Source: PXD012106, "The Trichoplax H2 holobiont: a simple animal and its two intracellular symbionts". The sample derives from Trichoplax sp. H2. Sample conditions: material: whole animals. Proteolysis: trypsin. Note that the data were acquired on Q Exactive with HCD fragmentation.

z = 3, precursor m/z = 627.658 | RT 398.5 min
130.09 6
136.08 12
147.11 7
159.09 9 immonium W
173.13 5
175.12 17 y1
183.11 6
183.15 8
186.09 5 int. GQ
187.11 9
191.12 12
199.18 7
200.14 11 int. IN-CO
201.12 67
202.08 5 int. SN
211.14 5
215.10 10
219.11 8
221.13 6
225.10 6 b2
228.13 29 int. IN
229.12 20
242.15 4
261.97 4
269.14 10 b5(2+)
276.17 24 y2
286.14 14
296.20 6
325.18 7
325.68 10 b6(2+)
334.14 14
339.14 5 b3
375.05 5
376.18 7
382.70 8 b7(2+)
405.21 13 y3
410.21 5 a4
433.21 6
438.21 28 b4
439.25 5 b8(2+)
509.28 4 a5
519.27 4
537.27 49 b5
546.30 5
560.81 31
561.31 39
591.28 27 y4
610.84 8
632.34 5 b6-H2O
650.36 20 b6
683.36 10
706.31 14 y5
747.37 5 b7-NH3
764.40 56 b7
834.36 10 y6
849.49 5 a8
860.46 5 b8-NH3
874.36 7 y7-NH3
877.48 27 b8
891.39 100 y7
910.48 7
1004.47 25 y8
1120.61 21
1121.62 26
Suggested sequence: HSNVVINLIGQDWETR
Estimated confidence: 99%
Also possible: none found
Monoisotopic mass: 1879.9541 Da
Share of listed intensity explained: 58%
Bond coverage: 14 of 15
Source protein: NADH dehydrogenase [ubiquinone] 1 alpha subcomplex subunit 9, mitochondrial (TRIADDRAFT_63506, B3RLB8)
Order not fixed by the main ion series: H1-S2